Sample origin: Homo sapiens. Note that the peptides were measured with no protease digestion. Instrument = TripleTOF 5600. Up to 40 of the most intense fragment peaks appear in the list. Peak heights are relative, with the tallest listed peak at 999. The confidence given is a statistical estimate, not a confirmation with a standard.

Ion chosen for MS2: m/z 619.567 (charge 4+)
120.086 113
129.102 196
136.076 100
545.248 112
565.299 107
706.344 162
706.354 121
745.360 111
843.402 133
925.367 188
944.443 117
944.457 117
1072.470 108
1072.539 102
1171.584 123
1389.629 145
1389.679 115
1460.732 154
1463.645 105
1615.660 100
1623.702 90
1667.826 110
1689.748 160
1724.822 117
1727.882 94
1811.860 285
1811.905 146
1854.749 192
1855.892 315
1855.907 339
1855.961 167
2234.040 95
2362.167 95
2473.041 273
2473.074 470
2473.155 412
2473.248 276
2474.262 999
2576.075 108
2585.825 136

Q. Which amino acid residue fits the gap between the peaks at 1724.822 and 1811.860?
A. gap=87.038; residue=serine (S); residue mass=87.032

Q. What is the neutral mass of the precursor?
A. 2474.239 Da, from (m/z − 1.00728) × 4.

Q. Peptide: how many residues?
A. 22 amino acid residues.

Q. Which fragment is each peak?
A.
706.354	y6
843.402	y7 +H
944.457	y8 +T
1171.584	y10 +VQ
1389.679	y12 +AF
1460.732	y13 +A
1724.822	y15 +TY
1811.860	y16 +S
2234.040	y20
745.360	y20^3+
2362.167	y21 +K
565.299	b5
136.076	Y immonium

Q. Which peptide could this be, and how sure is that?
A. IKADHVSTYAAFVQTHRPTGEF, 99%

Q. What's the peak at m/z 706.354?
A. The peak at m/z 706.354 is the ion y6, which here means the last 6 residues (RPTGEF), charge 1+.

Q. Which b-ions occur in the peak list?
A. b5.